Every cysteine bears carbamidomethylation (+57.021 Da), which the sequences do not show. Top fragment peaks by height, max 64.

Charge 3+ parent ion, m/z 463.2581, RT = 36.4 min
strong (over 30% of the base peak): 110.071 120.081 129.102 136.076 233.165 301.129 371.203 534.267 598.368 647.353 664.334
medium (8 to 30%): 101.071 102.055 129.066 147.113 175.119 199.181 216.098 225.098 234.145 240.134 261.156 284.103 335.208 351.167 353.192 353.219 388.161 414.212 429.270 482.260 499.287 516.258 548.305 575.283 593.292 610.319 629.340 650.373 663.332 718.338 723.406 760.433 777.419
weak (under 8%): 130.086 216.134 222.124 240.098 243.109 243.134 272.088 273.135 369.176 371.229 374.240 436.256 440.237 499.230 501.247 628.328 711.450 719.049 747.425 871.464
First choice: EKIEQLLYHSK
Probability correct: 0.99
Modified residues: none
Mass error: +1.3 ppm
Matched intensity: 49%
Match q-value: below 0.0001
Measured neutral mass: 1386.752 Da
Annotation: 101.071 imm Q, 102.055 a1, 110.071 imm H, 129.102 y1-H2O, 130.086 y1-NH3, 136.076 imm Y, 147.113 y1, 216.134 y2-H2O, 234.145 y2, 240.134 b2-H2O, 353.192 y3-H2O, 353.219 b3-H2O, 371.203 y3, 371.229 b3, 388.161 int. YHS, 414.212 int. LYH, 482.260 b4-H2O, 499.287 int. KIEQ, 501.247 int. LYHS, 516.258 y4-H2O, 534.267 y4, 610.319 b5-H2O, 628.328 b5, 629.340 y5-H2O, 647.353 y5, 723.406 b6-H2O, 760.433 y6, 871.464 y7-NH3

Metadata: Sampled organism(s): Schistosoma mansoni. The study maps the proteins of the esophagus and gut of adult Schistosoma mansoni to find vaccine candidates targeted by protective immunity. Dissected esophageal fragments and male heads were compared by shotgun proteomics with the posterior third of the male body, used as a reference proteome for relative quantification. Sample conditions: material: esophageal fragment; time: adult, 45 days after mouse infection. Proteins were digested with trypsin.